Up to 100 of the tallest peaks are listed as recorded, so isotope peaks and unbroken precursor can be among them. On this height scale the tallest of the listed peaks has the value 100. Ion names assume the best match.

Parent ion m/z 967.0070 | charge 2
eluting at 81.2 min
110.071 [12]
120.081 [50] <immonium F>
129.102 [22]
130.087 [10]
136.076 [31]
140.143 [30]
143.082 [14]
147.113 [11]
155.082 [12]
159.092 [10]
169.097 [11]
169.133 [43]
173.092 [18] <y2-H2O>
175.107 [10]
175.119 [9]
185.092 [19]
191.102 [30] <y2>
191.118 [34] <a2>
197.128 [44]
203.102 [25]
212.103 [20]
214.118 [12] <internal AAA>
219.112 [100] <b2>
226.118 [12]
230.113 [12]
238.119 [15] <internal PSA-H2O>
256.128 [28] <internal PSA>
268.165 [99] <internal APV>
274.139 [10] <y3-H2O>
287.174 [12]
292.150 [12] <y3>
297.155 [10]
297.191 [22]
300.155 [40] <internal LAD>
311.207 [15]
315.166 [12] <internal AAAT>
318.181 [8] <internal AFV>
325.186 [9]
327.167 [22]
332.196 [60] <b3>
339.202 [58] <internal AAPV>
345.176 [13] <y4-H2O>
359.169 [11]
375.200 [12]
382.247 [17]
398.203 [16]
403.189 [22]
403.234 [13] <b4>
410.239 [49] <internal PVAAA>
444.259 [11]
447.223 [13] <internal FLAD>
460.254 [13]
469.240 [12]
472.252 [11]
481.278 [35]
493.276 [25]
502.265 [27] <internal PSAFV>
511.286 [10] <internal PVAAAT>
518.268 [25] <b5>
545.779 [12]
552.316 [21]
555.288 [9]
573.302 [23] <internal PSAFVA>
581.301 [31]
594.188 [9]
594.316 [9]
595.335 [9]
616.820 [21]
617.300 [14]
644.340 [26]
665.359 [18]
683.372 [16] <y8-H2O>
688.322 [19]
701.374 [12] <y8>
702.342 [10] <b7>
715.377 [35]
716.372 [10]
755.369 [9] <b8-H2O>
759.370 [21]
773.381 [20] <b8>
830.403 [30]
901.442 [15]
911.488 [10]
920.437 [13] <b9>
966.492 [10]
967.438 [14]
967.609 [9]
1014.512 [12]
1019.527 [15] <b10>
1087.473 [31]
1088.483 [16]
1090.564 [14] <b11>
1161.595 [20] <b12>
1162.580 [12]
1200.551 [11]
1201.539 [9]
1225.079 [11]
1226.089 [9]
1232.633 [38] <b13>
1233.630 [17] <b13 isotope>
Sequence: AFLADPSAFVAAAPVAAATTA
Posterior probability: 0.99
Mods: none
Protein's organism: Sus scrofa
Precursor neutral mass: 1931.999 Da
Peptide ends: one end was not made by the enzyme

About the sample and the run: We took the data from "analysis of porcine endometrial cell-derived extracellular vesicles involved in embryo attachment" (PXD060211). Sample origin: Sus scrofa domesticus. Sample details: strain: primary endometrial cells; material: extracellular vesicles from cell culture medium; medium: DMEM without fetal bovine serum. Proteolysis: trypsin. The spectra were recorded on Q Exactive.